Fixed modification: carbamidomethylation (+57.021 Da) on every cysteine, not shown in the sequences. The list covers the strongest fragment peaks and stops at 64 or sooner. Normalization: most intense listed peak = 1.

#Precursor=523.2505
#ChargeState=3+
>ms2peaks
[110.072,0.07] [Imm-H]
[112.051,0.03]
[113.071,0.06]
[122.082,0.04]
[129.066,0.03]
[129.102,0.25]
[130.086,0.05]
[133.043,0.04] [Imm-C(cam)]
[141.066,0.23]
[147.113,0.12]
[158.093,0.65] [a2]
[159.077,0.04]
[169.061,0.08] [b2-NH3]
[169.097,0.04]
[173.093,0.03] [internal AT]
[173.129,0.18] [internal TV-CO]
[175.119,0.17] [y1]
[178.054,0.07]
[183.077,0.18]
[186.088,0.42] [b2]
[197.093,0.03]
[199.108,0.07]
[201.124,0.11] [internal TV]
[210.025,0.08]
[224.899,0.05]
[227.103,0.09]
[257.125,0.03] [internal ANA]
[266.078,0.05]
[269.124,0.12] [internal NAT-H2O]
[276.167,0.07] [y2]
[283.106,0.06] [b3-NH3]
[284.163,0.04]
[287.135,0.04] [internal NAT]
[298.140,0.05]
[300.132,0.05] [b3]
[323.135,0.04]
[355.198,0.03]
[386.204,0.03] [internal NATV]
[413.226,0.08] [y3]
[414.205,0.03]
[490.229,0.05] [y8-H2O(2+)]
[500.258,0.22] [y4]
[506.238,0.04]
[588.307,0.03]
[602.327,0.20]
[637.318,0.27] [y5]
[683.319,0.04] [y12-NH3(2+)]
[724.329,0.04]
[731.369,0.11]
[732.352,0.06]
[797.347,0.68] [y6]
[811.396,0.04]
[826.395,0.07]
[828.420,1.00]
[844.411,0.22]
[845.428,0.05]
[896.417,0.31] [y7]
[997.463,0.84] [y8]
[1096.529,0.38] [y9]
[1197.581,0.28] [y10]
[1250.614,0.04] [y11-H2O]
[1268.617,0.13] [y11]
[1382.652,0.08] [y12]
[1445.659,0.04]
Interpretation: NANATVTVCHSHTR
How sure: firm
Mods: only the fixed ones | Calculated mass: 1566.7321 Da | Bonds covered: 12 of 13 | Organism: Saccharomyces cerevisiae | Neutral mass: 1566.730 Da | Residues the ladder does not order: N1-A2

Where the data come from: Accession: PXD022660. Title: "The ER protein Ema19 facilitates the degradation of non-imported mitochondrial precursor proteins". The study covers Chlamydomonas reinhardtii and Saccharomyces cerevisiae. Recorded for this sample: material: cell lysate; medium: full medium with 2% glucose; extract: GFP-Trap co-immunoprecipitation, on-bead tryptic digest. Digestion of the proteins employed trypsin. The data come from Q Exactive HF. Processing: isotope clusters collapsed and converted to charge 1; other peaks left as measured.